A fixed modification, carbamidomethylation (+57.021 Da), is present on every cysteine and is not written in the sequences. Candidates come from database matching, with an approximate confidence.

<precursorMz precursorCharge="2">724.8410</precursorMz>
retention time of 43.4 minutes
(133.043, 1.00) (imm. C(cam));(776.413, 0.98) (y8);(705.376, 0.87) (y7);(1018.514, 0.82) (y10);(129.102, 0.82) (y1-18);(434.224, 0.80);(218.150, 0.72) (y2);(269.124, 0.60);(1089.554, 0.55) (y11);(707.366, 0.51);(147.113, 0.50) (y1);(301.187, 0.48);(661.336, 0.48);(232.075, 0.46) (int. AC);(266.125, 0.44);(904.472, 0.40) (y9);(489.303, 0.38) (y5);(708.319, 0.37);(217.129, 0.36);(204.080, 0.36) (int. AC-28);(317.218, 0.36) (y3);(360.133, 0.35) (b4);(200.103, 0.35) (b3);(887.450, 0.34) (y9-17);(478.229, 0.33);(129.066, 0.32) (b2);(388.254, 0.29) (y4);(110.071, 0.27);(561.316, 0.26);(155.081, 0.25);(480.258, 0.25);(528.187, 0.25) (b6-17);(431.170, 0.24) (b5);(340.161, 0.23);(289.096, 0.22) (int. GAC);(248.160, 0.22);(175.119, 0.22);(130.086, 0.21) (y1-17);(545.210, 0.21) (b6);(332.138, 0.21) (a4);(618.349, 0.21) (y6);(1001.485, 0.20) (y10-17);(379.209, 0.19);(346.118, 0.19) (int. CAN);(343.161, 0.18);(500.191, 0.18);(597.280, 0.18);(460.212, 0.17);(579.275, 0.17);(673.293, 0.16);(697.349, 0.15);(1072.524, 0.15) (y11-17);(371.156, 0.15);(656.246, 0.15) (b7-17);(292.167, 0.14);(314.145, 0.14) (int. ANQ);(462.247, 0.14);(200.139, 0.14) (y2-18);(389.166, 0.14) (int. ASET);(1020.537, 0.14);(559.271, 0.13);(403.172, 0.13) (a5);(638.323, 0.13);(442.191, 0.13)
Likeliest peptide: AGACANQASETAVAK
ID confidence: near certain, 99%
Modifications: only the fixed ones; Chemical formula: C57H97N19O23S; Monoisotopic mass: 1447.6725 Da; Mass error: -3.5 ppm; Share of listed intensity explained: 60%; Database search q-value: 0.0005; Protein match: ATP-citrate synthase (Acly, Q91V92); Position in protein: 751-765; Neutral mass: 1447.667 Da

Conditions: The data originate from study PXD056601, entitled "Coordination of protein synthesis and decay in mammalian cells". Origin (species): Mus musculus. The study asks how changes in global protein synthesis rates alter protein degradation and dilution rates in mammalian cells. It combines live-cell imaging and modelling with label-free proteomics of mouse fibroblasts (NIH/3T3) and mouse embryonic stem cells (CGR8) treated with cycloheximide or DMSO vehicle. Enzyme used for proteolysis: trypsin. The instrument was Orbitrap Exploris 480, and the fragmentation method was HCD.